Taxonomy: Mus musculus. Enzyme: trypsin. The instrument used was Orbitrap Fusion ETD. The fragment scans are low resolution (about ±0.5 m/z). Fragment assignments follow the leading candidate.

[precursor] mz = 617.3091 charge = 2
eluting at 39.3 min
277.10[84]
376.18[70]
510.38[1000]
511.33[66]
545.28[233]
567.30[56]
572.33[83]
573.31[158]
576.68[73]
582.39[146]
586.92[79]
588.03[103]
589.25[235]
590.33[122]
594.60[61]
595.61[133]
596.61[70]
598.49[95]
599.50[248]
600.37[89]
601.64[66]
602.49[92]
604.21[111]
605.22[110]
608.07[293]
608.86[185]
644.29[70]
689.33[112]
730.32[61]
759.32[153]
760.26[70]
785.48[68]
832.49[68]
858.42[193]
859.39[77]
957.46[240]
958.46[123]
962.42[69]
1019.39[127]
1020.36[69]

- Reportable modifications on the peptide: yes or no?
  No, none.

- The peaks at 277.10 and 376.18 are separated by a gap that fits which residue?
  For a gap of 99.08, the match is valine (V), with residue mass 99.07.

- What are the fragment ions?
  957.46 b9 | 545.28 a5 | 858.42 b8 | 573.31 b5 | 759.32 b7 | 958.46 y10 | 277.10 y3 | 572.33 y6-H2O | 376.18 y4 | 760.26 b7 isotope

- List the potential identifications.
  1. QFVTPADVVSGN (prob. 0.99)

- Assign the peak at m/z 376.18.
  m/z 376.18: y4, the last 4 residues (VSGN), charge 1+.

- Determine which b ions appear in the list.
  b5, b7, b8 and b9.

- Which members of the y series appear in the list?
  y3, y4 and y10.

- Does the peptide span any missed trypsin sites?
  Count: 0.